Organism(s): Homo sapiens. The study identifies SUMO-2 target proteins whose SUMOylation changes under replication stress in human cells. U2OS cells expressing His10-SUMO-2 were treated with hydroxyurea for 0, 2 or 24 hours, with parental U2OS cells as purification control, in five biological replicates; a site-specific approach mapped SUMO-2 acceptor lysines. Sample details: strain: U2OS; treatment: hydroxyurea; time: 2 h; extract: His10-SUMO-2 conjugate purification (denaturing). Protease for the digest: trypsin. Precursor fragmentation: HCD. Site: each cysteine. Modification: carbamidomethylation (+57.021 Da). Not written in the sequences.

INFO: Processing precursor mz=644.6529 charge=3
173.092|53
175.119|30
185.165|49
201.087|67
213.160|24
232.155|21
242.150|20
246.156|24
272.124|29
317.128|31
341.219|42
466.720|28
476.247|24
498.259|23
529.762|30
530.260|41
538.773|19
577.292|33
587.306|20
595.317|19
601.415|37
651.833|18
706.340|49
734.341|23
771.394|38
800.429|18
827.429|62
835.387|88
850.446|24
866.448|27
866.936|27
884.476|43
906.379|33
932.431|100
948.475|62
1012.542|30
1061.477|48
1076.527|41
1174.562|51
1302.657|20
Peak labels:
173.092: a2
175.119: y1
201.087: b2
246.156: y2
272.124: b3
317.128: int(AMN)
466.720: y8^2+
476.247: y4
577.292: y5
651.833: y11^2+
706.340: y6
835.387: y7
866.448: y15^2+
932.431: y8
1061.477: y9
1174.562: y10
1302.657: y11
Best match: AEAMNIKIEPEETTEAR - 0.99
Modified residues: none
Molecular formula: C80H134N22O31S
Monoisotopic mass: 1930.9306 Da
Precursor mass error: +3.2 ppm
Bonds covered: 12 of 16
Order taken from the database: A1-E2, M4-I6, T14-E15